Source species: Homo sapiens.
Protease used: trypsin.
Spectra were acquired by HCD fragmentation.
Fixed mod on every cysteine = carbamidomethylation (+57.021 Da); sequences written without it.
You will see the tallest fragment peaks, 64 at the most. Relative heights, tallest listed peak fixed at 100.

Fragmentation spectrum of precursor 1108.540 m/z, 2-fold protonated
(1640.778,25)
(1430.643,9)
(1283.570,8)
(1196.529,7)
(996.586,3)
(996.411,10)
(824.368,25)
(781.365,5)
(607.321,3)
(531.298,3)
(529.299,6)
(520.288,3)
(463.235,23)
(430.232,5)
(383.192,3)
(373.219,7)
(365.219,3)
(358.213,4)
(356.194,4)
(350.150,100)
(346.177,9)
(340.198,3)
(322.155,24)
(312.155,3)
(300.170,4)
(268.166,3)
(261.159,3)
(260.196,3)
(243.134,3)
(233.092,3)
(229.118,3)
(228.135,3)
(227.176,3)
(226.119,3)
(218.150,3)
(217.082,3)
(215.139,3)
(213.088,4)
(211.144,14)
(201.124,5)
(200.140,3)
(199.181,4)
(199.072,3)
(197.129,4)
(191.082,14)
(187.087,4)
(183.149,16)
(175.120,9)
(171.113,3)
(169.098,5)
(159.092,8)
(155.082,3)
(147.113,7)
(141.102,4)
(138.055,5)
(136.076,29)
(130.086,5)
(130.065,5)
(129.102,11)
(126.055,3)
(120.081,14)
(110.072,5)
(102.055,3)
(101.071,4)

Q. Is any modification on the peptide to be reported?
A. Nope.

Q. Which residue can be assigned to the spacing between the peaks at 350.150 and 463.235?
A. That is a gap of 113.085, so it matches leucine or isoleucine (L/I) (residue mass 113.084).

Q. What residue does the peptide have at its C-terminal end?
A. Arginine [R].

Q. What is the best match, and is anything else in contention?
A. {"YWLLPIFSSLGDGCSFPTR": "90%"}

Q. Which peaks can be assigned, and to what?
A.
* 120.08 = imm. F
* 136.08 = imm. Y
* 159.09 = imm. W
* 171.11 = internal-LG
* 175.12 = y1
* 183.15 = internal-LP-CO
* 199.18 = internal-LL-CO
* 201.12 = internal-SL
* 211.14 = internal-LP
* 227.18 = internal-LL
* 261.16 = internal-IF
* 300.17 = internal-WL
* 322.16 = a2
* 346.18 = internal-FPT
* 350.15 = b2
* 356.19 = y3-NH3
* 358.21 = internal-PIF
* 373.22 = y3
* 463.24 = b3
* 520.29 = y4
* 607.32 = y5
* 824.37 = y7
* 996.41 = y9
* 1196.53 = y11
* 1283.57 = y12
* 1430.64 = y13
* 1640.78 = y15

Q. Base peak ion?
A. m/z: 350.150 | Ion: b2 | Description: the first 2 residues (YW), charge 1+

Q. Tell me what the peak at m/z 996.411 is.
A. The ion observed at m/z 996.411 is y9. It represents the last 9 residues (GDGCSFPTR), charge 1+.

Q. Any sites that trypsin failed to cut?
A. No, none.

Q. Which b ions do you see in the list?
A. b2 and b3.